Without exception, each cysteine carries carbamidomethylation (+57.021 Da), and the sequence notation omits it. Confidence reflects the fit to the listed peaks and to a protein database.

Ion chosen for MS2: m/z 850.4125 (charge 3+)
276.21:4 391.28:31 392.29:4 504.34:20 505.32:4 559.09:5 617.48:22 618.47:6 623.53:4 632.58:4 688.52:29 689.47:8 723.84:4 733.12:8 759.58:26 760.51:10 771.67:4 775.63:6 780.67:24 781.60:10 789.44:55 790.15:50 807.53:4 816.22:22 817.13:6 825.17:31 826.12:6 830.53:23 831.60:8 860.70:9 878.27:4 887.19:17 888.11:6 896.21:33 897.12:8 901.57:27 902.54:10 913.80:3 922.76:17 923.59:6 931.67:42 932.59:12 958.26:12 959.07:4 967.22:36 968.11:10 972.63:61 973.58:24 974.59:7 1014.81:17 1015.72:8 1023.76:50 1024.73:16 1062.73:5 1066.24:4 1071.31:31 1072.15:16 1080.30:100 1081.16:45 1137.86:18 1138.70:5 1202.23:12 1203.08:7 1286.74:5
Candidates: {"REDWGTGENAFSNIAAAAALLDEK": "99%"}
Mods: none
Elemental formula: C110H169N31O39
Error: -1.5 ppm
Share of listed intensity explained: 74%
Bond coverage: 12 of 23
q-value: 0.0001
Order taken from the database: R1-F11, S12-N13
Ion assignments: y(2) (276.21); y(3) (391.28); y(3) isotope (392.29); y(4) (504.34); y(4) isotope (505.32); y(5) (617.48); y(5) isotope (618.47); b(11)++ (632.58); y(6) (688.52); y(6) isotope (689.47); b(13)-H2O++ (723.84); b(13)++ (733.12); y(7) (759.58); y(7) isotope (760.51); b(14)-H2O++ (780.67); b(14)++ (789.44); b(15)++ (825.17); y(8) (830.53); y(8) isotope (831.60); b(16)++ (860.70); b(17)-H2O++ (887.19); b(17)++ (896.21); y(9) (901.57); y(9) isotope (902.54); b(18)++ (931.67); b(19)-H2O++ (958.26); b(19)++ (967.22); y(10) (972.63); y(10) isotope (973.58); b(20)-H2O++ (1014.81); b(20)++ (1023.76); y(21)-H2O++ (1066.24); b(21)-H2O++ (1071.31); b(21)++ (1080.30); b(22)++ (1137.86); b(23)++ (1202.23); y(13) (1286.74)

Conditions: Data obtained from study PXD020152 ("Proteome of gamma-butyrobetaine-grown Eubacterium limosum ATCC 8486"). Taxonomy: Eubacterium limosum. Sample details: strain: ATCC 8486; genome: CP019962.1; material: cells; treatment: gamma-butyrobetaine as growth substrate; dose: 50 mM; medium: defined anaerobic low salt medium. The protein sample was treated with trypsin for digestion. MS used: Orbitrap Fusion. Low-resolution MS/MS; allow 0.5 m/z on fragment masses.